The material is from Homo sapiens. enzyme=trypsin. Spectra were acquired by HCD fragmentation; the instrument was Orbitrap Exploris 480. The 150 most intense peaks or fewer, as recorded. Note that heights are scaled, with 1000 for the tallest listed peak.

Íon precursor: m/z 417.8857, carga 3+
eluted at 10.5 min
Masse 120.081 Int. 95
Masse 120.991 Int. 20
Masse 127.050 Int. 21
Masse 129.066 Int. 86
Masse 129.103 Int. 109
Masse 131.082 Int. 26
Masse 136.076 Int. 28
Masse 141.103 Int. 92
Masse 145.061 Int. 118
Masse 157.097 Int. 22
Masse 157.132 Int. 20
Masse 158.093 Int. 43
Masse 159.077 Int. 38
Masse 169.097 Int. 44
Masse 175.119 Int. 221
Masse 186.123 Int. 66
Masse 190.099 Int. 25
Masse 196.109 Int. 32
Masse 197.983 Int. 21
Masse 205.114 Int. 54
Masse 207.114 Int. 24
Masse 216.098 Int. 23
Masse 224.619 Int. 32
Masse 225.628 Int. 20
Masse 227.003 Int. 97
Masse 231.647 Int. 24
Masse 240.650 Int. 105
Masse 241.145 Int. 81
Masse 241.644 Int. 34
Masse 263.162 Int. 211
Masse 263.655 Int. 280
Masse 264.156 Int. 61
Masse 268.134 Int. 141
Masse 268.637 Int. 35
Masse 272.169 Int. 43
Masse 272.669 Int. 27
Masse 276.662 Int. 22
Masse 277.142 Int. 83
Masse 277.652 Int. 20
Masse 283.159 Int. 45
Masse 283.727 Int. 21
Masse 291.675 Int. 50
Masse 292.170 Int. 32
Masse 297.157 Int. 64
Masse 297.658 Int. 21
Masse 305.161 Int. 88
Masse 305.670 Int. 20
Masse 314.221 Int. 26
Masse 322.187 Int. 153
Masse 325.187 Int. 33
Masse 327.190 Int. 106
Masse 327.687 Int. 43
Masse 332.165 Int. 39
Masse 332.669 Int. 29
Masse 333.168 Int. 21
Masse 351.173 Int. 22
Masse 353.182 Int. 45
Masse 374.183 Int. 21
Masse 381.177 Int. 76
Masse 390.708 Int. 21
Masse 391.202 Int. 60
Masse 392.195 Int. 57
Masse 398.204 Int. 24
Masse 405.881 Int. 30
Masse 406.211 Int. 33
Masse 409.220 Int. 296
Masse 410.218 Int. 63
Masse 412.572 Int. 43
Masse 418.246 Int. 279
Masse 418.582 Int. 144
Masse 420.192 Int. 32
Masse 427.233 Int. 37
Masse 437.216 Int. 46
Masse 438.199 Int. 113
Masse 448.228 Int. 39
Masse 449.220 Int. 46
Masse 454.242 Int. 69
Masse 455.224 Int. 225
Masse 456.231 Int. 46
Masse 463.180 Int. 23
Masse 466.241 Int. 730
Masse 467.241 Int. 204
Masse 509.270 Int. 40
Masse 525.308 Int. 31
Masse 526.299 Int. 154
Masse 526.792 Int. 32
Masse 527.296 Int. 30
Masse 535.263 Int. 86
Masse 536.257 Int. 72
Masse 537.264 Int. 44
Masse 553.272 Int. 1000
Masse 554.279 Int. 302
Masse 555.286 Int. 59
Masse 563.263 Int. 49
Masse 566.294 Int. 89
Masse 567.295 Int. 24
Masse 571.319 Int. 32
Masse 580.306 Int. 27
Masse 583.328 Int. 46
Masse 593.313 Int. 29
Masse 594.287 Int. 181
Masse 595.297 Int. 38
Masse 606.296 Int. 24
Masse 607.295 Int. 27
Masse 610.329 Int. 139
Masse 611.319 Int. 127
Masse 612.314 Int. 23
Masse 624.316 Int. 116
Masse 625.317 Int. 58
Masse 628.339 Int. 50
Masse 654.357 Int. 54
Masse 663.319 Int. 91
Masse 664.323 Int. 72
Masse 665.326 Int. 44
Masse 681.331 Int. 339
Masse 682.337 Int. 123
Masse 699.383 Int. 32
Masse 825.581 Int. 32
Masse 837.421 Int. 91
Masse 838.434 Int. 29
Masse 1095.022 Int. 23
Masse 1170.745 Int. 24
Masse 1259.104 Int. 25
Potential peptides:
#1 (+57.02)-QTKGVGASGSFR - 45%
#2 QTK(+57.02)GVGASGSFR - 30%
#3 something unlisted - 25%
The fragments leave the site open.
Observed mass: 1250.635 Da
Explained peaks, assuming the first: y5 553.27, y4 466.24, y7 681.33, y5 M+1 554.28, y3 409.22, b4-NH3 455.22, y1 175.12, y4 M+1 467.24, y2 322.19, y5-H2O 2+ 268.13, b6-H2O 610.33, b6-NH3 611.32, y7 M+1 682.34, internal SG 145.06, y6 624.32, internal GV-CO 129.10, imm F 120.08, y9 837.42, y7-H2O 663.32, y2-NH3 305.16, internal GA 129.07, y5-H2O 535.26, y5 2+ 277.14, y7-H2O M+1 664.32, b4-H2O 454.24, internal KG 186.12, y5 M+2 555.29, y6 M+1 625.32, y3-NH3 392.20, y3 2+ 205.11, b6 628.34, y4-NH3 449.22, b4-NH3 M+1 456.23, y7-H2O M+2 665.33, a1 158.09, y7-H2O 2+ 332.17, y4-H2O 448.23, internal AS 159.08, y5-H2O 2+ M+1 268.64, b7 699.38, y3-H2O 2+ 196.11, b5 571.32, y4-H2O 2+ 224.62, y7-H2O 2+ M+1 332.67, internal AS-CO 131.08, y6-H2O 606.30, b3-NH3 398.20, internal GAS 216.10, internal GV 157.10, y7-H2O 2+ M+2 333.17, internal SG-H2O 127.05, y8 2+ 390.71, b5-NH3 2+ 277.65, b6-H2O 2+ 305.67